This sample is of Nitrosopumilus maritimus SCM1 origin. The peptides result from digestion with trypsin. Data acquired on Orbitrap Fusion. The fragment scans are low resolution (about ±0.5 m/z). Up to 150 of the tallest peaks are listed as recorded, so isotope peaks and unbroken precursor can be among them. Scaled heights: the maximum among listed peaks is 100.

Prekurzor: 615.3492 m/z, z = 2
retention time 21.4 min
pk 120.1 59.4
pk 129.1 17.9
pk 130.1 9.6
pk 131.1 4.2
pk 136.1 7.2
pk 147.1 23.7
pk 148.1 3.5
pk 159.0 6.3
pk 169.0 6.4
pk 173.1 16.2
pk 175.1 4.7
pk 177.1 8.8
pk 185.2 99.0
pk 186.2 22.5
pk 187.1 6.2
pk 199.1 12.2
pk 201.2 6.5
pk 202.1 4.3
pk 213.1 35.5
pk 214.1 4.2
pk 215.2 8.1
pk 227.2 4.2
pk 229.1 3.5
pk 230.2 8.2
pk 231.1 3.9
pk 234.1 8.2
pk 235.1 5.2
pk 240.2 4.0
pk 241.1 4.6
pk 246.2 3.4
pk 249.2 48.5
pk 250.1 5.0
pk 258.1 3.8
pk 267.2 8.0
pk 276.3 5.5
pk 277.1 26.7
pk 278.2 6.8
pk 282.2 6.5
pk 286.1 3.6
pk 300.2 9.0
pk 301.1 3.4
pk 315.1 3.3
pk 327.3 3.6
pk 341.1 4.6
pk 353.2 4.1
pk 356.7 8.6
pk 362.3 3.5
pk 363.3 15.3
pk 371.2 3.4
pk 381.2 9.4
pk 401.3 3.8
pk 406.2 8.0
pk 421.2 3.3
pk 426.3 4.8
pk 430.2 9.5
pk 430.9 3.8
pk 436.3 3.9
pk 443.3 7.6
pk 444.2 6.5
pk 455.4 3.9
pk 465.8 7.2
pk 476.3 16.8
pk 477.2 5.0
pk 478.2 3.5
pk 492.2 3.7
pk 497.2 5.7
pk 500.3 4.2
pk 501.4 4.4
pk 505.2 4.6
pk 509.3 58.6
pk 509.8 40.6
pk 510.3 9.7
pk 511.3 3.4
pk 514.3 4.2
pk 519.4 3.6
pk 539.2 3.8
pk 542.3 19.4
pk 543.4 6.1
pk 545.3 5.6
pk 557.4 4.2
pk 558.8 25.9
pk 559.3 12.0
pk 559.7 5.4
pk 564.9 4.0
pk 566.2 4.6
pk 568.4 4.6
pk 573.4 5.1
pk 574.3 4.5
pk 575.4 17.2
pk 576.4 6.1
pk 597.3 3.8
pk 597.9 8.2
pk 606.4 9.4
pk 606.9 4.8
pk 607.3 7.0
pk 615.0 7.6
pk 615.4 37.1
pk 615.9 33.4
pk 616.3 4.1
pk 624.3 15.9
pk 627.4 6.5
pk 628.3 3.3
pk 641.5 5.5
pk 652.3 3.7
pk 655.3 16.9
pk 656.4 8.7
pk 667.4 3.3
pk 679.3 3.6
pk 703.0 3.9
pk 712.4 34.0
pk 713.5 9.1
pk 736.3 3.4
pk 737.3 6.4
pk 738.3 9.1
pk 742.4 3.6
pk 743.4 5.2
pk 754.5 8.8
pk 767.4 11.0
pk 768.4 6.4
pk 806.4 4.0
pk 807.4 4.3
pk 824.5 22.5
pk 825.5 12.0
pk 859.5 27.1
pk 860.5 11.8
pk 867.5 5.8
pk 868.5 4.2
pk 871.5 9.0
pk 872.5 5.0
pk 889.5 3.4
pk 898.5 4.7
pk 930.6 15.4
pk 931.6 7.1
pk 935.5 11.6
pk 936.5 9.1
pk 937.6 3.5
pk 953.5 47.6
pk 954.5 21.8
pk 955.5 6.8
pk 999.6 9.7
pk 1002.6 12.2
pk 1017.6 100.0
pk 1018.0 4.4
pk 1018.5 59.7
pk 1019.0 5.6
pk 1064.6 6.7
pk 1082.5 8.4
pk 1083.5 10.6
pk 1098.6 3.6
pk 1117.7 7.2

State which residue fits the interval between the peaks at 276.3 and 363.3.
The spacing of 87.0 matches serine (S), whose residue mass is 87.0.

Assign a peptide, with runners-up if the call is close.
LVSAFHVISEK [99%]

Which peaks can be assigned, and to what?
147.1 y1 | 276.3 y2 | 363.3 y3 | 476.3 y4 | 575.4 y5 | 712.4 y6 | 356.7 y6^2 | 859.5 y7 | 430.2 y7^2 | 930.6 y8 | 1017.6 y9 | 509.3 y9^2 | 558.8 y10^2 | 213.1 b2 | 300.2 b3 | 371.2 b4 | 655.3 b6 | 754.5 b7 | 867.5 b8 | 1083.5 b10 | 542.3 b10^2 | 129.1 y1-H2O | 258.1 y2-H2O | 999.6 y9-H2O | 1098.6 y10-H2O | 282.2 b3-H2O | 353.2 b4-H2O | 185.2 a2 | 606.4 parent-H2O^2 | 120.1 immonium F | 477.2 y4 isotope | 576.4 y5 isotope | 656.4 b6 isotope | 713.5 y6 isotope | 860.5 y7 isotope | 868.5 b8 isotope | 931.6 y8 isotope

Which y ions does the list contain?
y1, y2, y3, y4, y5, y6, y7, y8, y9 and y10.

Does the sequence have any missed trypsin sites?
Missed cleavages: none.

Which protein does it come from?
NADP oxidoreductase coenzyme F420-dependent (Nmar_0180, A9A1V5), residues 139 to 149.

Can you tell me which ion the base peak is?
m/z 1017.6 is identified as y9, representing the last 9 residues (SAFHVISEK), charge 1+.